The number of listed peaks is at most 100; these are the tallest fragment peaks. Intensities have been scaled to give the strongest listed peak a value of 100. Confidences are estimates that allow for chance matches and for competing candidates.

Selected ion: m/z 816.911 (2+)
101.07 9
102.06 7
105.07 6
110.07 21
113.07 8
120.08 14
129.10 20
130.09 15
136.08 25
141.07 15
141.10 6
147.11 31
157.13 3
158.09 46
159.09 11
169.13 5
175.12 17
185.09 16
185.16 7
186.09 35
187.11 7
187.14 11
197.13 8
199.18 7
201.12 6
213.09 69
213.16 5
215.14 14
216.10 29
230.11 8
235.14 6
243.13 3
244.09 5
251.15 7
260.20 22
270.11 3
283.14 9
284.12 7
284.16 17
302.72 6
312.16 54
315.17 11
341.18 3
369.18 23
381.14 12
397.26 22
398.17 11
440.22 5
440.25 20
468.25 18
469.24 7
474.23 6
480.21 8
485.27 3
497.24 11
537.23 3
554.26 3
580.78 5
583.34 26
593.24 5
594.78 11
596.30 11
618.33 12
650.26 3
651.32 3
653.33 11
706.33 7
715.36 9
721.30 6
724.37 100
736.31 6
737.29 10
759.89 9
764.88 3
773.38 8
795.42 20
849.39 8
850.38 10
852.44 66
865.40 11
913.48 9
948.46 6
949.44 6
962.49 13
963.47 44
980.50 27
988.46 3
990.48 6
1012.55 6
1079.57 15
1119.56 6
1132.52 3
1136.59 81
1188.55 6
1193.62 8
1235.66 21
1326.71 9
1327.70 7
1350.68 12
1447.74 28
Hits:
- NAPDVGVQGPDWHLK (99%)
Modifications: none
Chemical formula: C73H109N21O22
Calculated monoisotopic mass: 1631.8056 Da
Bonds covered: 13 of 14
Protein: Neuroblast differentiation-associated protein AHNAK (AHNAK, Q09666)
Residues: 2623-2637
Organism: Homo sapiens
Precursor neutral mass: 1631.807 Da
Residues whose order the peaks leave open: P10-D11
Matched peaks:
101.07  imm Q
110.07  imm H
129.10  y1-H2O
130.09  y1-NH3
147.11  y1
158.09  a2
159.09  imm W
185.09  int. PD-CO
186.09  b2
213.09  int. PD
251.15  int. HL
260.20  y2
270.11  int. GPD
283.14  b3
284.12  int. APD
312.16  int. PDV
369.18  int. PDVG
381.14  b4-NH3
397.26  y3
398.17  b4
468.25  int. PDVGV
469.24  a5
480.21  b5-NH3
497.24  b5
537.23  b6-NH3
554.26  b6
583.34  y4
596.30  int. PDVGVQ
618.33  y11^2
653.33  b7
715.36  y13-H2O^2
724.37  y13^2
759.89  y14^2
795.42  y6
852.44  y7
962.49  y8-H2O
963.47  y8-NH3
980.50  y8
1079.57  y9
1119.56  y10-NH3
1136.59  y10
1235.66  y11
1350.68  y12
1447.74  y13

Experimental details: The sample comes from Homo sapiens. Experimental condition: material: saliva; clinical group: healthy; fraction: 4. The method of fragmentation was HCD.